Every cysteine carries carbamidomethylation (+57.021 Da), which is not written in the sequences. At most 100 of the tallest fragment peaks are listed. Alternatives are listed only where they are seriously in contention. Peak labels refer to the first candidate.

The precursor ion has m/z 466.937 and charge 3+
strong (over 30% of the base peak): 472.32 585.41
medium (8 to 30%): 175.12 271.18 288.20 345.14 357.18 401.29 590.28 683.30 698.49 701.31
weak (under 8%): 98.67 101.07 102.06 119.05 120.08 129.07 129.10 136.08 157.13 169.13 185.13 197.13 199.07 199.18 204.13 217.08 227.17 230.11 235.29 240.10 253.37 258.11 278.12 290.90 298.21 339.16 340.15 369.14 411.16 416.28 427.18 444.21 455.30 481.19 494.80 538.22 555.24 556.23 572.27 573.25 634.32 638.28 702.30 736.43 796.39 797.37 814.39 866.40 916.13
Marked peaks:
| m/z | ion |
|---|---|
| 175.12 | y1 |
| 288.20 | y2 |
| 401.29 | y3 |
| 472.32 | y4 |
| 585.41 | y5 |
| 698.49 | y6 |
| 258.11 | b2 |
| 357.18 | b3 |
| 444.21 | b4 |
| 573.25 | b5 |
| 701.31 | b6 |
| 814.39 | b7 |
| 271.18 | y2-NH3 |
| 455.30 | y4-NH3 |
| 240.10 | b2-H2O |
| 339.16 | b3-H2O |
| 340.15 | b3-NH3 |
| 427.18 | b4-NH3 |
| 555.24 | b5-H2O |
| 683.30 | b6-H2O |
| 796.39 | b7-H2O |
| 797.37 | b7-NH3 |
| 101.07 | a1 |
| 230.11 | a2 |
| 157.13 | internal IA-CO |
| 185.13 | internal IA |
| 199.07 | internal SE-H2O |
| 199.18 | internal LI-CO |
| 217.08 | internal SE |
| 227.17 | internal LI |
| 298.21 | internal LIA |
| 345.14 | internal SEQ |
| 102.06 | imm(E) |
Suggested sequence: QEVSEQLIALLR (99%)
Mods: none
Elemental formula: C61H107N17O20
Monoisotopic mass: 1397.7878 Da
Species: Nematostella vectensis
Residues the ladder does not order: Q1-E2

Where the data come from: Derived from Nematostella vectensis. Proteolytic enzyme: trypsin. Instrument used: Q Exactive. The software merged each recognised isotope cluster into one peak at charge 1.